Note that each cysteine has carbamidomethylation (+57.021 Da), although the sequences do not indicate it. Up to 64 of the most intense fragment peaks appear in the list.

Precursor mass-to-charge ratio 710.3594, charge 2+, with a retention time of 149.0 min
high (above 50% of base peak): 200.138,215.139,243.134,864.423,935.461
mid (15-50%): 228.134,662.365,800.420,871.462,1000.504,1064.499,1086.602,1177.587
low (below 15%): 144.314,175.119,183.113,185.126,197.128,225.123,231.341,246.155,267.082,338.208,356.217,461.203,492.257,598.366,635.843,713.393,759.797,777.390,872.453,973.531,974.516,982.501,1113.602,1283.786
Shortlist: {"EILEASDGIM[Oxidation]VAR": 0.99}
Theoretical neutral mass: 1418.7075 Da | Explained intensity: 72% | Bonds covered: 9 of 12 | Species: Homo sapiens | Measured neutral mass: 1418.704 Da
Peak assignments: y1 at 175.119 | a2 at 215.139 | b2-H2O at 225.123 | b2 at 243.134 | y2 at 246.155 | b3-H2O at 338.208 | b3 at 356.217 | y4 at 492.257 | y6-CH4SO at 598.366 | y6 at 662.365 | y7-CH4SO at 713.393 | y7 at 777.390 | y8-CH4SO at 800.420 | y8 at 864.423 | y9-CH4SO at 871.462 | y9 at 935.461 | y10-CH4SO at 1000.504 | y10 at 1064.499 | y11 at 1177.587

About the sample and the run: Taxon: Homo sapiens. Recorded for this sample: strain: U2OS; material: whole cell lysate; method: SILAC (light vs heavy arginine), Q Exactive Top10 DDA. Fragmentation = HCD.